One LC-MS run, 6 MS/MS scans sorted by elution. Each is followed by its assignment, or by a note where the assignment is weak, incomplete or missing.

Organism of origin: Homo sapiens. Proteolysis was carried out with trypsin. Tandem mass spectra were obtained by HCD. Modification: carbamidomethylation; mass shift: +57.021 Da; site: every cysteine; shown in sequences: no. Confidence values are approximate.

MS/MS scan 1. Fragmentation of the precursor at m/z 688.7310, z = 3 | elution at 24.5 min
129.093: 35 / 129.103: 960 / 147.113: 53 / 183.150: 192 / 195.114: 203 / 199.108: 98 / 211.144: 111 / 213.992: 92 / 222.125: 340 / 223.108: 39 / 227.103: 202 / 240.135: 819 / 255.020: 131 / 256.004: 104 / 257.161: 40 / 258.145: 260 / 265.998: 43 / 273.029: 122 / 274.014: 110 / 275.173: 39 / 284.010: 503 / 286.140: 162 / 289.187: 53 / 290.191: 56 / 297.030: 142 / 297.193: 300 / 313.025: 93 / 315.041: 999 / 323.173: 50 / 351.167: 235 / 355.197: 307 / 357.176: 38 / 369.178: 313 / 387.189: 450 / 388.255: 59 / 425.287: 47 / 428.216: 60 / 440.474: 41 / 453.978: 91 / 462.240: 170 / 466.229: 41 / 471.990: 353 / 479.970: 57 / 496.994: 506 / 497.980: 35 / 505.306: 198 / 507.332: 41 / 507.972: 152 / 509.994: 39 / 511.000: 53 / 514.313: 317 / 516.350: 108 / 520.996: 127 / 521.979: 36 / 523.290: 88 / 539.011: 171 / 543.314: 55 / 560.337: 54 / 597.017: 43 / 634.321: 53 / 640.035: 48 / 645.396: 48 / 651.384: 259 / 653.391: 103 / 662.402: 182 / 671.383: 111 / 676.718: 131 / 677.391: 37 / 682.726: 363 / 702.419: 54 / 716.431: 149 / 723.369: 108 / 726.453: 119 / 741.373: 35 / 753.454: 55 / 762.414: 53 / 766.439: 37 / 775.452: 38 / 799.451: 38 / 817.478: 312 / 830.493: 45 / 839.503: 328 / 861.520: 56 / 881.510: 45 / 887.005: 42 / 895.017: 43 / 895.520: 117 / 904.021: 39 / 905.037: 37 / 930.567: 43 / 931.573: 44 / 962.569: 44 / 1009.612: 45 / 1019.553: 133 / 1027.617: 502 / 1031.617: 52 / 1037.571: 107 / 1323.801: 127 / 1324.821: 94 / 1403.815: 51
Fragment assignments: 129.10: y1-18, 240.14: b2-18, 1027.62: y9, 387.19: b3, 682.73: parent-18^3+, 839.50: y15^2+, 514.31: y9^2+, 369.18: b3-18, 817.48: y7, 355.20: internal-KEP, 297.19: internal-KPA, 258.15: b2, 651.38: internal-PEKPAK, 505.31: y9-18^2+, 662.40: y12^2+, 716.43: y6, 1019.55: b9-18, 1323.80: y12, 726.45: y13^2+, 895.52: b16^2+, 516.35: y4, 723.37: b6-18, 1037.57: b9, 653.39: y12-18^2+, 523.29: internal-PEKPA, 388.26: y3, 147.11: y1, 645.40: y5, 425.29: internal-KPAK, 1009.61: y9-18, 830.49: y15-18^2+, 931.57: y8 M+1, 930.57: y8, 895.02: y16-18^2+, 887.01: b16-17^2+, 507.33: internal-PAKPL, 466.23: b4-18, 257.16: y2-18, 275.17: y2, 904.02: y16^2+, 741.37: b6
Best hit: EKEPEKPAKPLTAEKLQK, probability 99%
Modifications: none
Theoretical neutral mass: 2063.1627 Da
Species: Homo sapiens
Neutral mass: 2063.171 Da

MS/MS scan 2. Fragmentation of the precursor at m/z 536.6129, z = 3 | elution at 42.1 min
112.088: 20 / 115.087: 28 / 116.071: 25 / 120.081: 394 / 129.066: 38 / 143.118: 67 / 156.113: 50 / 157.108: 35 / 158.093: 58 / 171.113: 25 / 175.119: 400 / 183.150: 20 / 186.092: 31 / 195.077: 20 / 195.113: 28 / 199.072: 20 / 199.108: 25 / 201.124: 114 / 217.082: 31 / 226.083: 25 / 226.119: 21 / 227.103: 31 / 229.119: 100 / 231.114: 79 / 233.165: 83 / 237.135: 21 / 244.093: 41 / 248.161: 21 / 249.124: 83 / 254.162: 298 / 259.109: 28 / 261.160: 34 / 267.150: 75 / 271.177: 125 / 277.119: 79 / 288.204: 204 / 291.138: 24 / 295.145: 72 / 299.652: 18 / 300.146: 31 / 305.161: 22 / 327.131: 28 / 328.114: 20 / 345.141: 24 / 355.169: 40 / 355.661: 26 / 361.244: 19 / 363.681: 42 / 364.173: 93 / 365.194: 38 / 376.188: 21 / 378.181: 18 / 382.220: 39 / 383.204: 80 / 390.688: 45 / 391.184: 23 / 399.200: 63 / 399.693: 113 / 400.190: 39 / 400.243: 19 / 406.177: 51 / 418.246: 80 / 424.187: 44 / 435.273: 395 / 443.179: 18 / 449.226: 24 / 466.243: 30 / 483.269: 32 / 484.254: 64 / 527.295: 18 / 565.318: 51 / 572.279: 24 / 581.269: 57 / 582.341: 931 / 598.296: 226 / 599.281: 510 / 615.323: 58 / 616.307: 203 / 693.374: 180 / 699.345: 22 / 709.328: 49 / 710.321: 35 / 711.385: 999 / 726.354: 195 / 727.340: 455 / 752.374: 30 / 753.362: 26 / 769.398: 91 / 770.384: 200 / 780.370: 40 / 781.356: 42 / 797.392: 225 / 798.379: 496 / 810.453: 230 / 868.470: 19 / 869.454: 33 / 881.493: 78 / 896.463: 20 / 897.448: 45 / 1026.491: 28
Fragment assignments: 711.39: y5, 582.34: y4, 599.28: b5, 798.38: b7, 727.34: b6, 175.12: y1, 435.27: y3, 120.08: F immonium, 254.16: b2, 810.45: y6, 288.20: y2, 770.38: a7, 726.35: y12^2+, 693.37: y5-18, 271.18: y2-17, 201.12: internal-VE-28, 399.69: b7^2+, 229.12: internal-VE, 364.17: b6^2+, 249.12: internal-EF-28, 233.17: internal-FI-28, 418.25: y3-17, 383.20: b3, 277.12: internal-EF, 881.49: y7, 267.15: internal-FF-28, 295.15: internal-FF, 143.12: internal-AV-28, 484.25: b4, 158.09: y1-17, 581.27: b5-18, 565.32: y4-17, 406.18: internal-EFF-18, 709.33: b6-18, 390.69: b7-18^2+, 897.45: b8, 424.19: internal-EFF, 781.36: b7-17, 244.09: internal-DQ, 780.37: b7-18, 355.17: b6-18^2+, 365.19: b3-18, 157.11: y1-18, 710.32: b6-17, 261.16: internal-FI, 869.45: a8, 217.08: internal-TD, 227.10: internal-PQ[+0.9840], 300.15: b5^2+, 466.24: b4-18, 1026.49: b9, 259.11: internal-EF-18, 327.13: internal-TDQ-18, 355.66: b6-17^2+, 171.11: internal-AV, 199.11: internal-PQ[+0.9840]-28, 345.14: internal-TDQ, 449.23: b8^2+, 291.14: b5-18^2+, 391.18: b7-17^2+, 699.35: a6, 376.19: internal-VEF, 237.14: b2-17, 112.09: R-17 immonium, 199.07: internal-TD-18, 443.18: internal-PQ[+0.9840]TD
Best hit: RPQ[+0.9840]TDQAVEFFIR, probability 80%; else RPQTDQ[+0.9840]AVEFFIR, probability 20%
The fragments leave the site open.
Species: Homo sapiens
Neutral mass: 1606.817 Da

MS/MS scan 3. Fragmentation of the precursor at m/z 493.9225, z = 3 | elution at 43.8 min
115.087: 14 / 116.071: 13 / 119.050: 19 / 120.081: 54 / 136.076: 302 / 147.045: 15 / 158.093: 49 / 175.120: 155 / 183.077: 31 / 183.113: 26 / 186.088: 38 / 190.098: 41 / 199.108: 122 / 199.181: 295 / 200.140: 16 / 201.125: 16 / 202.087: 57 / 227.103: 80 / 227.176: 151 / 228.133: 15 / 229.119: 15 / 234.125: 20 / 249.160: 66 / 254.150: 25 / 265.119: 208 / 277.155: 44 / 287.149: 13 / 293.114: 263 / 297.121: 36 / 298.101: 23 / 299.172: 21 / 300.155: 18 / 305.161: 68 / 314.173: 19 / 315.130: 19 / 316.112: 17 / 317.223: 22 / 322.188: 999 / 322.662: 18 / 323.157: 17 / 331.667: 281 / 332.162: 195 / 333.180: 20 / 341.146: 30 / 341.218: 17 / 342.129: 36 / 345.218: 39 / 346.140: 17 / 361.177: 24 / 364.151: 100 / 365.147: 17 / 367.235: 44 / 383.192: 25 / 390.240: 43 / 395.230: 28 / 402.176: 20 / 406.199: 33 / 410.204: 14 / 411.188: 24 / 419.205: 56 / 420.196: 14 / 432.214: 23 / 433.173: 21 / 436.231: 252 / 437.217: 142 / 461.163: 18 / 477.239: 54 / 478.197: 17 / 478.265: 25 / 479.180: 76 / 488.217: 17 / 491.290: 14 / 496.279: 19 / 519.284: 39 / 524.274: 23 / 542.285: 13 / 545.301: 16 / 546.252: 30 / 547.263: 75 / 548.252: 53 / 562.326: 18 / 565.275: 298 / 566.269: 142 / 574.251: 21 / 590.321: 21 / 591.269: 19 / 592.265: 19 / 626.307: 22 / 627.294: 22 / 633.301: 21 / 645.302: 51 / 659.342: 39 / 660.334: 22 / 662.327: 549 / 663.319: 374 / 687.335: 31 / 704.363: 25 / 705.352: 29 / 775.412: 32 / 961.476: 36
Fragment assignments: 322.19: y2, 662.33: y5, 136.08: Y immonium, 565.28: y4, 199.18: a2, 331.67: y5^2+, 293.11: internal-YE, 436.23: y3, 265.12: internal-YE-28, 175.12: y1, 227.18: b2, 199.11: internal-PE-28, 364.15: internal-YEA, 227.10: internal-PE, 479.18: internal-YEAN[+0.9840], 547.26: y4-18, 305.16: y2-17, 249.16: internal-LY-28, 419.21: y3-17, 477.24: internal-LYEA, 120.08: F immonium, 548.25: y4-17, 645.30: y5-17, 158.09: y1-17, 277.16: internal-LY, 390.24: b3, 519.28: b4, 961.48: y8, 406.20: internal-LYE, 775.41: y6, 687.34: b6-18, 341.15: internal-PEN, 705.35: b6, 627.29: y10^2+, 590.32: b5, 322.66: y5-18^2+, 562.33: a5, 300.16: internal-AN[+0.9840]L, 346.14: internal-YEA-18, 488.22: internal-PENF, 316.11: internal-EAN[+0.9840], 323.16: y5-17^2+, 201.13: internal-N[+0.9840]L-28, 229.12: internal-N[+0.9840]L, 491.29: a4
Best hit: LLYEAN[+0.9840]LPENFR, probability 99%
Modifications: deamidation on N6
Theoretical neutral mass: 1478.7405 Da
Species: Homo sapiens
Neutral mass: 1478.746 Da

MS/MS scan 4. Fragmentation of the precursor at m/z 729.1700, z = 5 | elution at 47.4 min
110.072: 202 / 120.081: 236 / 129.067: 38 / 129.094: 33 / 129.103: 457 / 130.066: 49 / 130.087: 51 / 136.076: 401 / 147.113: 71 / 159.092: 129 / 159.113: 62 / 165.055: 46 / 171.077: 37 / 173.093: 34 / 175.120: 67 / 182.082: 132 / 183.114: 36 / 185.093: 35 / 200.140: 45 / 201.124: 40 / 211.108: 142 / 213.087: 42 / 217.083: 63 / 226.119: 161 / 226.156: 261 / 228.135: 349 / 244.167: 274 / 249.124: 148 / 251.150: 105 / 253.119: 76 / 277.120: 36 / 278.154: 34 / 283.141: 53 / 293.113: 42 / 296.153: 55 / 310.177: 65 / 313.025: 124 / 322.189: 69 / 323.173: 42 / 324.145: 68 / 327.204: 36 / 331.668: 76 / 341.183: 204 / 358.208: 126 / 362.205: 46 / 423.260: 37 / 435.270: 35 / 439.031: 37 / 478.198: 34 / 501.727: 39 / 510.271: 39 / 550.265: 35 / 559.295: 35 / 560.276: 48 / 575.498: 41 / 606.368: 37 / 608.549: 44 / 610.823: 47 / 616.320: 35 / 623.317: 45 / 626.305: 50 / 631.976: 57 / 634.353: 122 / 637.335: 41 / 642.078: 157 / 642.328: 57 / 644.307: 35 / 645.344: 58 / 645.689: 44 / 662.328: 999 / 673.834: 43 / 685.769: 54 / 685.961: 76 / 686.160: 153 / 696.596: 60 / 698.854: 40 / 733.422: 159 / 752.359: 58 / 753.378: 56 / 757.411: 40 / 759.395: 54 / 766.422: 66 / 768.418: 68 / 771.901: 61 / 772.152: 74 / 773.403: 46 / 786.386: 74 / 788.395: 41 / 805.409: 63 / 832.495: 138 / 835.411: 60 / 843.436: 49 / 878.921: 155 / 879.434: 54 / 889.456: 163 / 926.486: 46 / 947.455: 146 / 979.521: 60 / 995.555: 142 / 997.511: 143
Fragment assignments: 129.10: y1-18, 136.08: Y immonium, 244.17: y2, 226.16: y2-18, 341.18: y3-17, 110.07: H immonium, 733.42: y6, 878.92: y16^2+, 947.46: y17^2+, 995.56: y8, 832.50: y7, 358.21: y3, 634.35: y5, 147.11: y1, 322.19: internal-LHA, 217.08: b2, 835.41: y15^2+, 631.98: y17^3+, 759.40: y21^3+, 130.09: y1-17, 560.28: internal-PAN[+0.9840]YI, 362.21: internal-YVV, 435.27: internal-ILHA
Best hit: TDPKDPAN[+0.9840]YILHAVLVHSGDNHGGHYVVYLNPK, probability 80%; else TDPKDPANYILHAVLVHSGDNHGGHYVVYLNPK selected as M+1, probability 10%
The extra dalton could be deamidation or an isotope peak.
Species: Homo sapiens
Neutral mass: 3640.814 Da

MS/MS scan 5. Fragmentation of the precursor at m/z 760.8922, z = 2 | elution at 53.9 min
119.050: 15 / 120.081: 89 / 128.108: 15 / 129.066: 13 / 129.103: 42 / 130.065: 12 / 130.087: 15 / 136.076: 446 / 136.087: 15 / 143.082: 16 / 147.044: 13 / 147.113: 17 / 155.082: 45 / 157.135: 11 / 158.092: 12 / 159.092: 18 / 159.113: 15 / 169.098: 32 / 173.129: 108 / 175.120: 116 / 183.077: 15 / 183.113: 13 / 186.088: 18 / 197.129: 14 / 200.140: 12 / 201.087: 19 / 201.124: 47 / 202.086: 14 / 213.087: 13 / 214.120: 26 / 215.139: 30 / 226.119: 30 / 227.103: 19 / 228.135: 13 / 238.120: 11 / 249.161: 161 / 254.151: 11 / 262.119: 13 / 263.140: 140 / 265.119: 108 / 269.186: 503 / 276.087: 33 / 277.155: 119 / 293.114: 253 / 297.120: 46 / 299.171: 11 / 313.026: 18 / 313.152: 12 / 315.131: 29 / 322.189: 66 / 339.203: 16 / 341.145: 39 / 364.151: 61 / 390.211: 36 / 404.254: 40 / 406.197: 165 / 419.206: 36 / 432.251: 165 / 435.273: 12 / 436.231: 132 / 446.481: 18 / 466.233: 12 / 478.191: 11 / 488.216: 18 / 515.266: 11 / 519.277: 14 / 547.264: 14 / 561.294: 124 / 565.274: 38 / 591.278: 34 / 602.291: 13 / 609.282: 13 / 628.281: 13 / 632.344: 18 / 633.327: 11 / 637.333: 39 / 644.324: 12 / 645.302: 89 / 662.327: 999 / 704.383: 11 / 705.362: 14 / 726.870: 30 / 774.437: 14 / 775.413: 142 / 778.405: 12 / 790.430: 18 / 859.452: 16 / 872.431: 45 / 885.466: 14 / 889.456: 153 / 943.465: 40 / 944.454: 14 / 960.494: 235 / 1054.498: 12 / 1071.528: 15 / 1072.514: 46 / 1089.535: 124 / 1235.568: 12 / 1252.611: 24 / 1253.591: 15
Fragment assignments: 662.33: y5, 269.19: b2, 136.08: Y immonium, 293.11: internal-YE, 960.49: y8, 432.25: b3, 406.20: internal-LYE, 249.16: internal-LY-28, 889.46: y7, 775.41: y6, 436.23: y3, 561.29: b4, 1089.54: y9, 277.16: internal-LY, 175.12: y1, 265.12: internal-YE-28, 645.30: y5-17, 120.08: F immonium, 322.19: y2, 364.15: internal-YEA, 1072.51: y9-17, 297.12: internal-EAN-18, 872.43: y7-17, 943.47: y8-17, 404.25: a3, 341.15: internal-PEN, 565.27: y4, 419.21: y3-17, 315.13: internal-EAN, 1252.61: y10, 227.10: internal-PE, 201.09: internal-EA, 186.09: internal-AN, 488.22: internal-PENF, 859.45: b7, 183.08: internal-EA-18, 128.11: a1, 1071.53: y9-18, 547.26: y4-18, 228.14: internal-NL, 262.12: internal-NF, 200.14: internal-NL-28, 1235.57: y10-17, 158.09: y1-17, 299.17: internal-ANL
Best hit: [+42.0106]-LLYEANLPENFR, probability 99%
Modifications: acetylation on the N-terminus
Theoretical neutral mass: 1519.7671 Da
Species: Homo sapiens
Neutral mass: 1519.770 Da

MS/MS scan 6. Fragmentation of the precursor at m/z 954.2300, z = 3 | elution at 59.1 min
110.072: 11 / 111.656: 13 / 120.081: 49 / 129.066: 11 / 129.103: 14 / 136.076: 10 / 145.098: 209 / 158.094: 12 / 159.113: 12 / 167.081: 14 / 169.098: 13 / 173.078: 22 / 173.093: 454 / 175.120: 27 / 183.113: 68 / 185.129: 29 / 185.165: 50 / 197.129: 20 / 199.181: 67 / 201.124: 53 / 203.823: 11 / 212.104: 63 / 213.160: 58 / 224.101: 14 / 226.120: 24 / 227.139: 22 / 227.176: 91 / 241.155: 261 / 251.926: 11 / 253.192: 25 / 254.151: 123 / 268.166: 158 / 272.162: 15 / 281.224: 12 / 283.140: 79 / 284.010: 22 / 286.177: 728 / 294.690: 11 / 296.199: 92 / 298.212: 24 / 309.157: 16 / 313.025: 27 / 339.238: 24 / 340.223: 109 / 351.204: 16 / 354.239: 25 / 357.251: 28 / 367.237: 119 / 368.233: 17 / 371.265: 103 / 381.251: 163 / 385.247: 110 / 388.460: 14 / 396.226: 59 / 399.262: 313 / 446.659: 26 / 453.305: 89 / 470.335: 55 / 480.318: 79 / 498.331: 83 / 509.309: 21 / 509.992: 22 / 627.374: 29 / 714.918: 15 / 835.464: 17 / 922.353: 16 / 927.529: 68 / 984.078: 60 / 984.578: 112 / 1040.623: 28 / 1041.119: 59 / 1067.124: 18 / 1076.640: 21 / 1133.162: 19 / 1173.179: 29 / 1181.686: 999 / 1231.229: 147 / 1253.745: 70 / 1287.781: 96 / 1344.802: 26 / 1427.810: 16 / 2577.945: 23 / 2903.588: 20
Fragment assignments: 1181.69: y21^2+, 286.18: b3, 173.09: b2, 399.26: b4, 145.10: a2, 381.25: b4-18, 268.17: b3-18, 1231.23: y22^2+, 254.15: internal-ATV-18, 984.58: y17^2+ M+1, 385.25: internal-IATV, 371.27: a4, 227.18: internal-LL, 498.33: b5, 480.32: b5-18, 283.14: internal-PNA, 1253.75: y10, 927.53: y16^2+, 183.11: internal-TV-18, 199.18: internal-LL-28, 212.10: internal-PN, 984.08: y17^2+, 396.23: internal-PNAL, 1041.12: y18^2+ M+1, 213.16: internal-LV, 470.34: a5, 201.12: internal-TV, 185.17: internal-LV-28, 120.08: F immonium, 185.13: internal-AL, 627.37: y10^2+, 1173.18: y21-17^2+, 1040.62: y18^2+, 175.12: y1, 298.21: internal-ALL, 509.31: internal-PNALI, 197.13: internal-VP, 1133.16: y20^2+, 1067.12: y19-18^2+, 835.46: y14^2+, 272.16: internal-ATV, 158.09: y1-17, 136.08: Y immonium
Best hit: TALLVPNALIIATVTDRYIFVSLLSR selected as M+1, probability 90%
Modifications: none
Theoretical neutral mass: 2858.6634 Da
Species: Homo sapiens
Neutral mass: 2859.668 Da (M+1 peak)